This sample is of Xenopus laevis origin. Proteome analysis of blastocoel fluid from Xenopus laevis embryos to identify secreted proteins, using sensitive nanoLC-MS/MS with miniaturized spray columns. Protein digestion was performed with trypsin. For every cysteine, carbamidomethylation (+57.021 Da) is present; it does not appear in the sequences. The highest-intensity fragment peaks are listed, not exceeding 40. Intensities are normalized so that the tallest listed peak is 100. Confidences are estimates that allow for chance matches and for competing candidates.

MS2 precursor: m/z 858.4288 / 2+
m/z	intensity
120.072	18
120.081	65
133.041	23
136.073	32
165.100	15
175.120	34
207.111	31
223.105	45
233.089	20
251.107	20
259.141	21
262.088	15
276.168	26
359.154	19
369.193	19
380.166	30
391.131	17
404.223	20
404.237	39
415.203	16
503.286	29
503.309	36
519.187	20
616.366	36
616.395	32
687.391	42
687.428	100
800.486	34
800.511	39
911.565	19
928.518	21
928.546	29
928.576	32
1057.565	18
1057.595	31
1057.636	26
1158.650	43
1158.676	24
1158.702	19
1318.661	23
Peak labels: 120.081: imm. F; 133.041: imm. C(cam); 136.073: imm. Y; 175.120: y1; 223.105: a2; 233.089: b2-H2O; 251.107: b2; 259.141: y2-NH3; 262.088: int(CT); 276.168: y2; 359.154: int(TEQ); 380.166: b3-H2O; 391.131: int(CTE); 404.223: y3; 503.286: y4; 519.187: int(CTEQ); 616.366: y5; 687.428: y6; 800.511: y7; 911.565: y8-NH3; 928.546: y8; 1057.595: y9; 1158.650: y10; 1318.661: y11
ID: YSFCTEQLALVQTR
Confidence: very high
PTMs: only the fixed ones
Formula: C75H118N20O24S
Intensity explained: 64%
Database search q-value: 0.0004
Stretches of unproven order: Y1-S2